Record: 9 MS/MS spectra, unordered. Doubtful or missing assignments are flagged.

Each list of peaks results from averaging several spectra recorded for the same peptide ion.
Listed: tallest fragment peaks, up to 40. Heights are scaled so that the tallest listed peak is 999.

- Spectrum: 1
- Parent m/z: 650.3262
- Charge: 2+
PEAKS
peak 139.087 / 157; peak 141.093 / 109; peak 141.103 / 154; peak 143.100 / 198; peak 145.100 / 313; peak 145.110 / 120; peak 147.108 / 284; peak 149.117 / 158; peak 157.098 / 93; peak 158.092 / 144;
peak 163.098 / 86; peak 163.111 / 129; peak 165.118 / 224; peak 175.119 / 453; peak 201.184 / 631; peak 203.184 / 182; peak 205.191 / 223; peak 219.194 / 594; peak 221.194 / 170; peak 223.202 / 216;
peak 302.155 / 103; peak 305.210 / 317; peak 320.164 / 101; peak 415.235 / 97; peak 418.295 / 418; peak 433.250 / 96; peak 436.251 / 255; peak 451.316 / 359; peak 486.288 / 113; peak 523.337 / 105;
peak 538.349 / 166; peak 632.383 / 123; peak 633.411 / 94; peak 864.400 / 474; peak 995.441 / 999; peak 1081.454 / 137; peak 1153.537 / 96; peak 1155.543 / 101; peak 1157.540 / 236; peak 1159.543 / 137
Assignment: [iTRAQ8plex]-MGC[Carbamidomethyl]NTTGVR 90%
Source protein: DNA gyrase subunit A (gyrA, P0AES4); Species: Escherichia coli
Ions assigned:
864.400 → y(8)
175.119 → y(1)
305.210 → intact tag
436.251 → b(1)
158.092 → y(1)-NH3
415.235 → y(4)-NH3

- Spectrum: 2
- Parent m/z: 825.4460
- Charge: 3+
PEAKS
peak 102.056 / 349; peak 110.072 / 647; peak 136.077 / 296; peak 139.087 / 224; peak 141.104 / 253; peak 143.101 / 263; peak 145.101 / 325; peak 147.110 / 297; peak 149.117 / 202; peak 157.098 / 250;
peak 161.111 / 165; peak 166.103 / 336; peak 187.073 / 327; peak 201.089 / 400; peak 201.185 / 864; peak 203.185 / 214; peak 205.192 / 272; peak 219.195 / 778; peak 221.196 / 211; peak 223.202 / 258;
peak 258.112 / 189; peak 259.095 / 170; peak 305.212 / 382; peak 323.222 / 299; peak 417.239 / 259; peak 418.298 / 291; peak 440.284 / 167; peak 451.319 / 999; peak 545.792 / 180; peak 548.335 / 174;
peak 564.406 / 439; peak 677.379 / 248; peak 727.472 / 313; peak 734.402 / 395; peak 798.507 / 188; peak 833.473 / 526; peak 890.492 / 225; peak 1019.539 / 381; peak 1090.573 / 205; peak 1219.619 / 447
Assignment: [iTRAQ8plex]-TAAEGVGEAELASDAAYLK[iTRAQ8plex] 99%
Source protein: Ribonuclease G (rng, P0A9J0); Species: Escherichia coli
Ions assigned:
451.319 → y(1)
833.473 → b(6)
1219.619 → b(10)
564.406 → y(2)
734.402 → b(5)
305.212 → intact tag
1019.539 → b(8)
102.056 → E immonium
727.472 → y(3)
136.077 → Y immonium
677.379 → b(4)
890.492 → b(7)
1090.573 → b(9)
258.112 → AEG internal
798.507 → y(4)
548.335 → b(3)

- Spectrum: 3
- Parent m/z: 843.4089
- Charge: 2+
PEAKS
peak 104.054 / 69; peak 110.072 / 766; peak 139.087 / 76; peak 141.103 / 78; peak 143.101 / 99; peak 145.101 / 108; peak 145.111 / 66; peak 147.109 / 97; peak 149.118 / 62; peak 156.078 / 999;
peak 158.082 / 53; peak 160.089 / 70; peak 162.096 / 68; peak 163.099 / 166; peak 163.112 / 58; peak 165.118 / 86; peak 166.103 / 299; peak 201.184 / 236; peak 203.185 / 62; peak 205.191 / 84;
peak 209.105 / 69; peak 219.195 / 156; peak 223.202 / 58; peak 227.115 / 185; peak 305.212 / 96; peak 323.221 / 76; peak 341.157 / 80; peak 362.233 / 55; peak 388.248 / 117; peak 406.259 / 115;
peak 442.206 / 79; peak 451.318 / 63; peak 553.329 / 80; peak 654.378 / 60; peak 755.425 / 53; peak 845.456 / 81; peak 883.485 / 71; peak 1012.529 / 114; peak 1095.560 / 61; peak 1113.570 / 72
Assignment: [iTRAQ8plex]-TFTTQETMTNAH 99%
Source protein: Glucose-6-phosphate isomerase (pgi, P0A6T1); Species: Escherichia coli
Ions assigned:
156.078 → y(1)
110.072 → H immonium
227.115 → y(2)
406.259 → b(1)
1012.529 → b(6)
305.212 → intact tag
553.329 → b(2)
341.157 → y(3)
442.206 → y(4)
1113.570 → b(7)
883.485 → b(5)
104.054 → M immonium
209.105 → y(2)-H2O
1095.560 → b(7)-H2O
654.378 → b(3)
755.425 → b(4)

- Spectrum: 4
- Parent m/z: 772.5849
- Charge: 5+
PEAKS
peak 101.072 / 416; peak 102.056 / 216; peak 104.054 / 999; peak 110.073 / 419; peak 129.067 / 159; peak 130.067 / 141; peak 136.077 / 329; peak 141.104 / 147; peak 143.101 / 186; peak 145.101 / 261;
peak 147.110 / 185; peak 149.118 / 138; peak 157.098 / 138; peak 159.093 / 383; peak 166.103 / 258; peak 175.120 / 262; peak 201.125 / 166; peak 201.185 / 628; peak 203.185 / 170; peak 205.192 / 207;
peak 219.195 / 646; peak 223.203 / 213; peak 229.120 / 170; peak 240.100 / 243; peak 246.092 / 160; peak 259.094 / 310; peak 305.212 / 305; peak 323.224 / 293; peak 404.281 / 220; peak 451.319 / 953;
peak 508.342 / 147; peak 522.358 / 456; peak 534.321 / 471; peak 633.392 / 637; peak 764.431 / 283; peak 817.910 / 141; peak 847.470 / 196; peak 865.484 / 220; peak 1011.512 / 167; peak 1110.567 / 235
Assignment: [iTRAQ8plex]-TQVMTMGGMVEQQLSDAITAMHNQDSDLAK[iTRAQ8plex] 90%
Source protein: Phosphate-specific transport system accessory protein PhoU (phoU, P0A9K7); Species: Escherichia coli
Ions assigned:
104.054 → M immonium
451.319 → y(1)
633.392 → b(3)
534.321 → b(2)
522.358 → y(2)
110.073 → H immonium
101.072 → Q immonium
305.212 → intact tag
764.431 → b(4)
1110.567 → b(8)
865.484 → b(5)
102.056 → E immonium
847.470 → b(5)-H2O
229.120 → VE internal
201.125 → LS internal
246.092 → MGG internal
817.910 → y(12)++

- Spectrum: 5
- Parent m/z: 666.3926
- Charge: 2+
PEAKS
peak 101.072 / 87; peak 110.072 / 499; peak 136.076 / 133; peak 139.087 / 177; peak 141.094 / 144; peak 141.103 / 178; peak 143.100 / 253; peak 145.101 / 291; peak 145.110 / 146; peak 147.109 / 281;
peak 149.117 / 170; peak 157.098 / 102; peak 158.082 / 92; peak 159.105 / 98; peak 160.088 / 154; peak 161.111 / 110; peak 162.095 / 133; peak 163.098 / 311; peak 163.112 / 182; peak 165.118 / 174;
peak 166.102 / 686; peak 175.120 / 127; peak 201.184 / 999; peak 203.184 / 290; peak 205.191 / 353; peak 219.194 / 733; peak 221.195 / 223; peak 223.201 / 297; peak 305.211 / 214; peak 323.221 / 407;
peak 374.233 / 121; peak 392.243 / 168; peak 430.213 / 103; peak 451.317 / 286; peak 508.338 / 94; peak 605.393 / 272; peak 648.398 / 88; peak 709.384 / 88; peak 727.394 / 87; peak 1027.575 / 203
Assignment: [iTRAQ8plex]-SFSTPGK[iTRAQ8plex] 90%
Source protein: Uncharacterized protein YcbJ (ycbJ, P0AB03); Species: Escherichia coli
Ions assigned:
451.317 → y(1)
605.393 → y(3)
305.211 → intact tag
392.243 → b(1)
508.338 → y(2)
709.384 → b(4)-H2O
727.394 → b(4)

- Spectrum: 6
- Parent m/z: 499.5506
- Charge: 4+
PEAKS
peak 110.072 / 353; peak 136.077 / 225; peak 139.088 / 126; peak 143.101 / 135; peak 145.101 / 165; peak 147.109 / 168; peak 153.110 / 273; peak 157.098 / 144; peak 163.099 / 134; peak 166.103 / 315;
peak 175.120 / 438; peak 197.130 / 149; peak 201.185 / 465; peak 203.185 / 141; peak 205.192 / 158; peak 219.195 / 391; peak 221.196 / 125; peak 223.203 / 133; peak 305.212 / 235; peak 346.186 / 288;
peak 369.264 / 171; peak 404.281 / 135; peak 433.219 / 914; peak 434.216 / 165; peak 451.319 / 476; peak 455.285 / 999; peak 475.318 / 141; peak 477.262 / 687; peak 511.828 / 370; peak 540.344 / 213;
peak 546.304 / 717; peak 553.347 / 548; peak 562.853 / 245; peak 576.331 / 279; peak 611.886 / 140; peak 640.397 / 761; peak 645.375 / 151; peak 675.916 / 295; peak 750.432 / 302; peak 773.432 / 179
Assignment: [iTRAQ8plex]-K[iTRAQ8plex]GDLTVGAVLSGNR 99%
Ions assigned:
455.285 → b(3)++
433.219 → y(4)
640.397 → b(7)++
546.304 → y(5)
553.347 → b(5)-H2O++
175.120 → y(1)
511.828 → b(4)++
675.916 → b(8)++
346.186 → y(3)
305.212 → intact tag
773.432 → y(8)
369.264 → b(1)++
434.216 → y(4) iso1
645.375 → y(6)
157.098 → VG internal
611.886 → b(6)++

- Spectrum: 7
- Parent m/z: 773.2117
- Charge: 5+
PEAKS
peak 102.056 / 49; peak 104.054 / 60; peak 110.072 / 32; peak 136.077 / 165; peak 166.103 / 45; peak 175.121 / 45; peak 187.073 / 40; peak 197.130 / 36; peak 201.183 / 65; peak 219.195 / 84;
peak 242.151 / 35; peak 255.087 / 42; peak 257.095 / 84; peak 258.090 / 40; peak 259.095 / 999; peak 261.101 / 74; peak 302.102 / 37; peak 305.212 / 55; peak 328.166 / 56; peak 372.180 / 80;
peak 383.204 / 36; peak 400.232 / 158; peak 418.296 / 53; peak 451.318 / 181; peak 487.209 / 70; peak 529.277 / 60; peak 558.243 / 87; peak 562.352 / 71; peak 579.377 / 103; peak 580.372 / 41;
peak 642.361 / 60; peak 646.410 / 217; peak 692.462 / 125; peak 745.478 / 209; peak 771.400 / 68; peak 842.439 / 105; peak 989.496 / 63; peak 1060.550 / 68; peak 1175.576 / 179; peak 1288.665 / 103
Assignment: [iTRAQ8plex]-LLDVPFTMADATTLTEAGYVGEDVENIIQK[iTRAQ8plex] 60%; other 40%
Ions assigned:
646.410 → b(3)
745.478 → b(4)
451.318 → y(1)
136.077 → Y immonium
692.462 → y(3)
579.377 → y(2)
562.352 → y(2)-NH3
104.054 → M immonium
305.212 → intact tag
418.296 → b(1)
102.056 → E immonium
580.372 → y(2) iso1
302.102 → GED internal

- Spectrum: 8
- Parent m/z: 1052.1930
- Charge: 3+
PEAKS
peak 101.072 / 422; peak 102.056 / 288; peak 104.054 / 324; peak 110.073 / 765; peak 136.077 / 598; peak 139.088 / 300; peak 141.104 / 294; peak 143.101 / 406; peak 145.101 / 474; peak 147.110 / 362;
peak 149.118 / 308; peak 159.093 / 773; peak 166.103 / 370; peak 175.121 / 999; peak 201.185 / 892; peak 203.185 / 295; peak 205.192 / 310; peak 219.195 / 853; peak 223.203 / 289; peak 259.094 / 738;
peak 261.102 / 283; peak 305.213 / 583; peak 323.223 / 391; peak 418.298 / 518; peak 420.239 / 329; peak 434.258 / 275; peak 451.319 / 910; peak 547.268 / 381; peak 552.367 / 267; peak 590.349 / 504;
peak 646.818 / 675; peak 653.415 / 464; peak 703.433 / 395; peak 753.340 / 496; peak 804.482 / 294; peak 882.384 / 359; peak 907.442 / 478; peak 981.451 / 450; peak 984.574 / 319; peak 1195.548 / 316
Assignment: [iTRAQ8plex]-N[Deamidated]SQTGNWQAYDMIAEGVSMITTK[iTRAQ8plex] 85%; other 15%
Source protein: Intermembrane phospholipid transport system binding protein MlaC (mlaC, P0ADV7); Species: Escherichia coli
Ions assigned:
451.319 → y(1)
159.093 → W immonium
136.077 → Y immonium
305.213 → intact tag
907.442 → b(6)
653.415 → y(3)
101.072 → Q immonium
420.239 → b(1)
104.054 → M immonium
984.574 → y(6)
102.056 → E immonium
552.367 → y(2)

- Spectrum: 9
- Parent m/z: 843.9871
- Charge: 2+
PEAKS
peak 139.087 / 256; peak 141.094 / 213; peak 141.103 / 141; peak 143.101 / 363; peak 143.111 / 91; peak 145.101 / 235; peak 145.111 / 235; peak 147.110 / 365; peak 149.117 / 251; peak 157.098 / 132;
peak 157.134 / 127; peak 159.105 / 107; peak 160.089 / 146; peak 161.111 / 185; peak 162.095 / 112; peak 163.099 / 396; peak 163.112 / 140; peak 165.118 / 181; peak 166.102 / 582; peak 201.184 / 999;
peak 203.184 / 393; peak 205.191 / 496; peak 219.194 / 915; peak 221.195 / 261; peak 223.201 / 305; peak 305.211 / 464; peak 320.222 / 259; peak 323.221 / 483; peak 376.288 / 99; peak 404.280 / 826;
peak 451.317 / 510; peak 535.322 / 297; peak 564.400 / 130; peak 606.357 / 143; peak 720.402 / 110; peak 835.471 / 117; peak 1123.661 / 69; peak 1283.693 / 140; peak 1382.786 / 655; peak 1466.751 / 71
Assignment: [iTRAQ8plex]-VMANSAASSLK[iTRAQ8plex] 99%
Source protein: Betaine aldehyde dehydrogenase (betB, P17445); Species: Escherichia coli
Ions assigned:
404.280 → b(1)
451.317 → y(1)
305.211 → intact tag
535.322 → b(2)
606.357 → b(3)
1283.693 → y(10)
564.400 → y(2)
835.471 → precursor-NH3++
720.402 → b(4)
376.288 → a(1)

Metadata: This sample is of Escherichia coli origin. Precursors were fragmented using HCD.